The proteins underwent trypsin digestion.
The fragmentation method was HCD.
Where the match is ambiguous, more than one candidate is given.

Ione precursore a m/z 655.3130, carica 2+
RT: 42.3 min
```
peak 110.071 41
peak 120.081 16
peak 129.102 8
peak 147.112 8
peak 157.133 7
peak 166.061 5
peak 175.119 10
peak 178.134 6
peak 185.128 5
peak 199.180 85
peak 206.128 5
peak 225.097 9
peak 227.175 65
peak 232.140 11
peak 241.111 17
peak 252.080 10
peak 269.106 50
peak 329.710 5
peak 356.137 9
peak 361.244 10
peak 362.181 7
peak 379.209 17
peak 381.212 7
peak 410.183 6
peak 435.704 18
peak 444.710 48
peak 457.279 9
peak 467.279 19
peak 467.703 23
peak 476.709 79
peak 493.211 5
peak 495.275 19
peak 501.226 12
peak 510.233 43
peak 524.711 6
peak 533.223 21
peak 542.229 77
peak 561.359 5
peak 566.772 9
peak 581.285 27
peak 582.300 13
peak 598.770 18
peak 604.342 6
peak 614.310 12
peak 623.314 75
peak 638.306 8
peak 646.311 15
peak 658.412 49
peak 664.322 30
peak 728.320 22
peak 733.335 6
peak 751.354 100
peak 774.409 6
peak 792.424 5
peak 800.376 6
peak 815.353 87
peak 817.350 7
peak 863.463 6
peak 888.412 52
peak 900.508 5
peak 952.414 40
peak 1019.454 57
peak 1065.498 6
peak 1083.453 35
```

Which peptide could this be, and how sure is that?
LIMHSM[Oxidation]AMFGR 98%

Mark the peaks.
751.35 [y7-CH4SO+]; 815.35 [y7+]; 199.18 [a2+]; 476.71 [y8++]; 542.23 [y9++]; 623.31 [parent-CH4SO++]; 227.18 [b2+]; 1019.45 [y9-CH4SO+]; 888.41 [y8-CH4SO+]; 269.11 [internal MH]; 444.71 [y8-CH4SO++]; 510.23 [y9-CH4SO++]; 110.07 [imm H]; 952.41 [y8+]; 1083.45 [y9+]; 664.32 [y6-CH4SO+]; 581.29 [y5+]; 467.70 [y8-H2O++]; 728.32 [y6+]; 533.22 [y9-H2O++]; 495.28 [b4+]; 467.28 [a4+]; 598.77 [y10++]; 379.21 [y3+]; 241.11 [internal MH-CO]; 120.08 [imm F]; 646.31 [parent-H2O++]; 582.30 [b5+]; 232.14 [y2+]; 175.12 [y1+]; 356.14 [internal MHS]; 566.77 [y10-CH4SO++]; 225.10 [internal HS]; 362.18 [y3-NH3+]; 800.38 [b7+]